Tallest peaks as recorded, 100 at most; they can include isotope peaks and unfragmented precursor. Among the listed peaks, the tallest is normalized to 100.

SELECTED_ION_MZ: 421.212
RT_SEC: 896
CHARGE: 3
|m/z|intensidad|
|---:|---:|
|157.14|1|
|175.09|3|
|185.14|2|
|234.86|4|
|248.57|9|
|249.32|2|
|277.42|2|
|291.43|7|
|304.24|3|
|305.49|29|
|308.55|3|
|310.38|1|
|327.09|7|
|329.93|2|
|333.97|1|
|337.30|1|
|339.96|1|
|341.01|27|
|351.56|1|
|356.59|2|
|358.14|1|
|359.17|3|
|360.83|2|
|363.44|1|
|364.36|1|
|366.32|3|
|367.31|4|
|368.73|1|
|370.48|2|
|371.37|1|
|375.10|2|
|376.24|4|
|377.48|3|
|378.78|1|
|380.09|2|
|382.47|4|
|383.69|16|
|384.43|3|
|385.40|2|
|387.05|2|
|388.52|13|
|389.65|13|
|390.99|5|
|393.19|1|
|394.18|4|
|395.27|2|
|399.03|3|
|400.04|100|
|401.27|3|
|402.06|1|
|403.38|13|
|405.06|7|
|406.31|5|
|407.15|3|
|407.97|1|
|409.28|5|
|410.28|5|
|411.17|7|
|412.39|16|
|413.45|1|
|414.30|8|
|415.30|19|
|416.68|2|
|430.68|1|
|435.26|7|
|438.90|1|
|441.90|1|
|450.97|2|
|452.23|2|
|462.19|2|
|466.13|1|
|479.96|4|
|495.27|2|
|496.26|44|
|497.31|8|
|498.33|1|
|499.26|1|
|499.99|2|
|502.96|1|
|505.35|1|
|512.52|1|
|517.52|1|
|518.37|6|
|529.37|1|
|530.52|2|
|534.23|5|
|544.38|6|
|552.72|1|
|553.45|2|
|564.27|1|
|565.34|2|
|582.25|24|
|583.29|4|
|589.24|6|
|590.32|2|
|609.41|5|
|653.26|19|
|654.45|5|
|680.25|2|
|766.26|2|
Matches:
  [+229.1629]-EHLAM[+15.9949]MER (medium)
  [+229.1629]-EHLAMM[+15.9949]ER (very low)
Measured neutral mass: 1260.614 Da
Explained peaks for the leading candidate:
175.09 y1
304.24 y2
435.26 y3
582.25 y4
653.26 y5
766.26 y6
383.69 y6²⁺
359.17 b1
496.26 b2
248.57 b2²⁺
609.41 b3
305.49 b3²⁺
341.01 b4²⁺
414.30 b5²⁺
415.30 precursor-H2O³⁺
497.31 b2 13C
583.29 y4 13C
654.45 y5 13C

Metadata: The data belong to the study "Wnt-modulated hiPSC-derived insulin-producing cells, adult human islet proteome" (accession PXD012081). The sample analysed here came from Homo sapiens. Experimental condition: run type: fraction series; material: hiPSC-derived pancreatic endocrine cells and adult pancreatic islets (mixed in TMT pool); extract: basic pH reversed-phase peptide fraction. Protease for the digest: trypsin. The instrument was Orbitrap Fusion, and the fragmentation method was CID. Fragment masses are of low resolution, good to about 0.5 m/z.